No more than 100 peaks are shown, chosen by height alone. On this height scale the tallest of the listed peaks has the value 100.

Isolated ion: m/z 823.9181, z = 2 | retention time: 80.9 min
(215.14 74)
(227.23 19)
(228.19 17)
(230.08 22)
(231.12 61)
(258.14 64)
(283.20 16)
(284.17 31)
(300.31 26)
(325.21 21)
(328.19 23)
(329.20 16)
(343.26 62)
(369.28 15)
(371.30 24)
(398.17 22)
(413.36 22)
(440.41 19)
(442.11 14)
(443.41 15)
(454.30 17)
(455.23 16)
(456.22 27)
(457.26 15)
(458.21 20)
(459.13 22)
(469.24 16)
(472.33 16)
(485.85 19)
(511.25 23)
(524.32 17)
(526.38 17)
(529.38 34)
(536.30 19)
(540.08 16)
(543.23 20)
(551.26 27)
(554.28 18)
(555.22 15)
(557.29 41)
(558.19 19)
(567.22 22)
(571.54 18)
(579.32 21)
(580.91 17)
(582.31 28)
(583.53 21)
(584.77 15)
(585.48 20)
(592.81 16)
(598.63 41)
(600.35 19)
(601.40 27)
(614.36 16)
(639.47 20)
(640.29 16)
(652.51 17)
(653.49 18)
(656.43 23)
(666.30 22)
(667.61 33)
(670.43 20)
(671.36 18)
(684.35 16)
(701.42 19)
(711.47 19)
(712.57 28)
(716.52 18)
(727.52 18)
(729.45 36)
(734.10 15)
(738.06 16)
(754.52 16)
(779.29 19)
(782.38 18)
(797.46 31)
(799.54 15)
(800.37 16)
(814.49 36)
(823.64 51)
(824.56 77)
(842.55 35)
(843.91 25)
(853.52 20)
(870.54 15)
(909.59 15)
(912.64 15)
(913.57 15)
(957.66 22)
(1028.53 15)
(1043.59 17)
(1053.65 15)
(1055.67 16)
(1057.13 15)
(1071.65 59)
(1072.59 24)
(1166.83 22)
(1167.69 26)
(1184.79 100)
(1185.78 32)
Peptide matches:
1) AGELSAAEIDNLMTIV, probability 99%
PTMs: none; Monoisotopic mass: 1645.8233 Da; Precursor error: -1.0 ppm; Cleavages seen: 11 of 15; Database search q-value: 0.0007; Order taken from the database: A1-E3, M13-T14, I15-V16
Peak assignments:
1184.79  b12
258.14  b3
343.26  a4
231.12  y2
1071.65  b11
729.45  b8
842.55  b9
529.38  b6
1185.78  b12 iso1
582.31  b7-H2O
1167.69  b12-NH3
1072.59  b11 iso1
371.30  b4
511.25  b6-H2O
957.66  b10
230.08  a3
458.21  b5
711.47  b8-H2O
600.35  b7
440.41  b5-H2O
1053.65  b11-H2O

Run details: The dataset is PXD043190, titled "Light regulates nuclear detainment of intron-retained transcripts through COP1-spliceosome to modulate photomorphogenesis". The sample was taken from Arabidopsis thaliana. The study asks how light and the E3 ligase COP1 control intron retention and nuclear detainment of intron-retained transcripts through the spliceosome during Arabidopsis seedling photomorphogenesis. For this proteomics part, tagged dominant cop1-6 suppressor proteins (DCS1–DCS6) were immunoprecipitated from overexpression lines, and co-purified proteins were identified to define the DCS interactomes and their links to the spliceosome. Peptides were generated by digestion with trypsin. Spectra from Orbitrap Fusion, fragmentation method HCD. Fragments were measured at unit resolution, so match them within 0.5 m/z.